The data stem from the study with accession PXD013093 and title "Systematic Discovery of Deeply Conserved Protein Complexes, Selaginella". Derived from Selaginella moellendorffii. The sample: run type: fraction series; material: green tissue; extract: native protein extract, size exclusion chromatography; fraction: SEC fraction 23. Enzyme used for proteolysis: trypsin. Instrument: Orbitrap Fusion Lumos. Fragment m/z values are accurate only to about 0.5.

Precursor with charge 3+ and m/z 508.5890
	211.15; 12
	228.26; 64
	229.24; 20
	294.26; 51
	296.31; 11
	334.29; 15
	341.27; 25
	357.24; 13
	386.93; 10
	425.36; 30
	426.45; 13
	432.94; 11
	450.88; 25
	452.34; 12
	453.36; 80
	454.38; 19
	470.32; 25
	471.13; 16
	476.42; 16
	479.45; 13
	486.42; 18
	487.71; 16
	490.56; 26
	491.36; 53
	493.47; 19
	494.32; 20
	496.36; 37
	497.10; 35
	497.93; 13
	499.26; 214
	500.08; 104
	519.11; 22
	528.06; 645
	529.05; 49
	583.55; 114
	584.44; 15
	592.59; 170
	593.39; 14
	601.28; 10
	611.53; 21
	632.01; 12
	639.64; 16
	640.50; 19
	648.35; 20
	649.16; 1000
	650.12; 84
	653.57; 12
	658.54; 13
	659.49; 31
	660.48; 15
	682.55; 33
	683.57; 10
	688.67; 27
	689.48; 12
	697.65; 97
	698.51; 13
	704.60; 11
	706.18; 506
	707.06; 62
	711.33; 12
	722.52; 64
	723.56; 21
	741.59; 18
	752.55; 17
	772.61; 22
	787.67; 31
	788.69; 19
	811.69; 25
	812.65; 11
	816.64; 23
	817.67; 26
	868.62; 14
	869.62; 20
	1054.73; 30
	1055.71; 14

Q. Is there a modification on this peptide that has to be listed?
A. No, none to report.

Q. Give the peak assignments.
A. 659.49 y5 | 772.61 y6 +L | 450.88 y7++ +Q | 1054.73 y9 +PG | 528.06 y9++ | 592.59 y10++ +E | 649.16 y11++ +L | 706.18 y12++ +N | 228.26 b2 +IN | 341.27 b3 +L | 499.26 b9++ | 583.55 y10-H2O++ | 453.36 b4-NH3 | 454.38 b4-NH3 13C | 660.48 y5 13C | 1055.71 y9 13C

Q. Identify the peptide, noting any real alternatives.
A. INLEPGQLMEHDK
Conf.: 99%
Alternative assignments: none close

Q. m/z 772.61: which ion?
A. The ion y6 gives the peak at m/z 772.61; it corresponds to the last 6 residues (LMEHDK), charge 1+.

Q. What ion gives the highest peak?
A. At m/z 649.16: y11++, corresponding to the last 11 residues (LEPGQLMEHDK), charge 2+.